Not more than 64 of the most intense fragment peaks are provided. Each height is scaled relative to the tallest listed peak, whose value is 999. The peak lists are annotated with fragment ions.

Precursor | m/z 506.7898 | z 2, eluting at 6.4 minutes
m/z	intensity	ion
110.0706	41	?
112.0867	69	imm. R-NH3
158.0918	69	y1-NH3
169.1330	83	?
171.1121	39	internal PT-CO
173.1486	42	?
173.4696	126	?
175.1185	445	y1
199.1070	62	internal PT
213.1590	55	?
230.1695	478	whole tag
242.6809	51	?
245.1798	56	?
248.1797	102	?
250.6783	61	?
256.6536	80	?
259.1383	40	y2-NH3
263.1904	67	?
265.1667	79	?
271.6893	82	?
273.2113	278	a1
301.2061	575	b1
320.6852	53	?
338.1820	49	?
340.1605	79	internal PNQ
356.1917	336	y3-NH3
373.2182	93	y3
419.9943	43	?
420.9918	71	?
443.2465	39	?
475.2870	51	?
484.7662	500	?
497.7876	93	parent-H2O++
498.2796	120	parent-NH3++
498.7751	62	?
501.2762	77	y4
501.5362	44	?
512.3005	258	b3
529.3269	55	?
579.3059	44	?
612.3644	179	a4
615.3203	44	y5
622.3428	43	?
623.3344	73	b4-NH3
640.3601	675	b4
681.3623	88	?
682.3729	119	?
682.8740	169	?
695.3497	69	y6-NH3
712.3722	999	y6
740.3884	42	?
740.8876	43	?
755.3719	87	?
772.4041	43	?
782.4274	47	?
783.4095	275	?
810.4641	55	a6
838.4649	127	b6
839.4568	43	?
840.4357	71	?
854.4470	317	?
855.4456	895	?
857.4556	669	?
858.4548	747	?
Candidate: (tmt)-APNQPTR (secure, 98%)
Chemical formula: C40[13C]4H74N13[15N]O13; Monoisotopic mass: 1011.5664 Da; Explained intensity: 49%; Cleavages seen: 5 of 6; Source protein: Putative actin-related protein (CTHT_0023770, G0S519); Species: Chaetomium thermophilum; Residues whose order the peaks leave open: P5-T6

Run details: The specimen is from Thermochaetoides thermophila. Sample details: strain: CGMCC 3.17990; material: mycelium; medium: CCM medium; time: 3 days growth; temperature: 30, 50 and 55 °C mixed in one TMT set; fraction: 5. Proteins were digested with trypsin. MS instrument: Q Exactive Plus | fragmentation: HCD.